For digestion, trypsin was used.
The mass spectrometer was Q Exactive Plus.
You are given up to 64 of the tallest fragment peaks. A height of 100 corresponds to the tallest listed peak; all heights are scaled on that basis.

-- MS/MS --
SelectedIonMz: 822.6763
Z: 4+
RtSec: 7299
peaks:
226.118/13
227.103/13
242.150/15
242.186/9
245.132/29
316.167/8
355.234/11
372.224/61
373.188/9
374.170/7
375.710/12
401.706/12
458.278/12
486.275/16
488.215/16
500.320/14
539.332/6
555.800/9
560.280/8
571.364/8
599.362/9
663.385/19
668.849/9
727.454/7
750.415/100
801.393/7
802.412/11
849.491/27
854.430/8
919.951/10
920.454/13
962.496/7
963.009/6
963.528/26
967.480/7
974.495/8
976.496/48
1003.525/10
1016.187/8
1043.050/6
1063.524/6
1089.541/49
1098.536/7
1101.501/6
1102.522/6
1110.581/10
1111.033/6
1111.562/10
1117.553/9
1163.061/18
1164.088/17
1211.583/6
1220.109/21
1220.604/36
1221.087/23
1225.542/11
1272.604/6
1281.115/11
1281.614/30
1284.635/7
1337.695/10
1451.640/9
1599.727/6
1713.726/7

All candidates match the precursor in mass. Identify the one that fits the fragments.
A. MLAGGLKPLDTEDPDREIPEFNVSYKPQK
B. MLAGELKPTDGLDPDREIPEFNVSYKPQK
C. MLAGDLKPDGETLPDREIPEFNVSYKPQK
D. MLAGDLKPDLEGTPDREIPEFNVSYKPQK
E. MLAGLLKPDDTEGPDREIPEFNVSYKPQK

Final answer: E, MLAGLLKPDDTEGPDREIPEFNVSYKPQK. Counting the matched b and y ions gives 18 for A, 18 for B, 19 for C, 20 for D and 24 for E.

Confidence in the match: probable
Explained peaks: {"int(PQ)": 226.118, "int(PE)": 227.103, "y4-NH3²⁺": 242.150, "int(LK)": 242.186, "b2": 245.132, "b3": 316.167, "int(LAGL)": 355.234, "y3": 372.224, "b4": 373.188, "int(PEF)": 374.170, "y6²⁺": 375.710, "a5": 458.278, "b5": 486.275, "int(PEFN)": 488.215, "y4": 500.320, "y9²⁺": 555.800, "a6": 571.364, "b6": 599.362, "y5": 663.385, "y11²⁺": 668.849, "b7": 727.454, "y6": 750.415, "y7": 849.491, "b17²⁺": 919.951, "b17²⁺ 13C": 920.454, "y8": 963.528, "b18-H2O²⁺": 967.480, "b18²⁺": 976.496, "b20²⁺": 1089.541, "y9": 1110.581, "y19²⁺": 1117.553, "b21²⁺": 1163.061, "b22-NH3²⁺": 1211.583, "b22²⁺": 1220.109, "b22²⁺ 13C": 1220.604, "y22-NH3²⁺": 1272.604, "y22²⁺": 1281.115, "y22²⁺ 13C": 1281.614, "b12": 1284.635}